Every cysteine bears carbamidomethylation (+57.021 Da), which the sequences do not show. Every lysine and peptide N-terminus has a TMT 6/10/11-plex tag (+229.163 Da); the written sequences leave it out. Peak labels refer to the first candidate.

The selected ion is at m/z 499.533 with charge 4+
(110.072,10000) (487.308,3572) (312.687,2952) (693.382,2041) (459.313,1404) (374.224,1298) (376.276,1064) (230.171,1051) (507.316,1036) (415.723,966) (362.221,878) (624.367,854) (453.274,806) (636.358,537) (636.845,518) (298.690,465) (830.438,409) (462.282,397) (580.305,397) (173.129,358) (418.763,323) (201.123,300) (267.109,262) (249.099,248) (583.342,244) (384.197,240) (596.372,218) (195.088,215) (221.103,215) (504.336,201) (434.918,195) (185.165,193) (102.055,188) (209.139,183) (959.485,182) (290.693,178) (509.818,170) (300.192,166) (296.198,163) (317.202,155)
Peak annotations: y1 +K = 376.276 | y2 +M = 507.316 | y3 +E = 636.358 | y4 +G = 693.382 | y5 +H = 830.438 | y5++ = 415.723 | y6 +E = 959.485 | y8++ +SI = 580.305 | y9++ +L = 636.845 | b1 +S = 317.202 | b2 +G = 374.224 | b3 +I = 487.308 | b4 +H = 624.367 | b4++ = 312.687 | b5++ +V = 362.221 | b6++ +L = 418.763 | b7++ +S = 462.282 | b9++ +IE = 583.342 | b10+++ +H = 434.918 | b7-H2O++ = 453.274 | b8-H2O++ = 509.818 | a3 = 459.313 | a4 = 596.372 | internal LS-CO = 173.129 | internal HG = 195.088 | internal LS = 201.123 | internal EH-H2O = 249.099 | internal EH = 267.109 | internal VLS = 300.192 | immonium E = 102.055 | immonium H = 110.072 | tag ion = 230.171
Likeliest peptide: SGIHVLSIEHGEMK
P(correct): 99%
Elemental formula: C82[13C]8H149N21[15N]2O25S
Matched intensity: 95%
Bonds covered: 13 of 13
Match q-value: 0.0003
Protein match: Pregnancy zone protein-like (PZP, A0ABI7YCX2)

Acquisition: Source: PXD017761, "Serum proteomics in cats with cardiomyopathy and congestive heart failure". Source organism: Felis catus. The proteins were cleaved with trypsin. Tandem mass spectra were obtained on Q Exactive.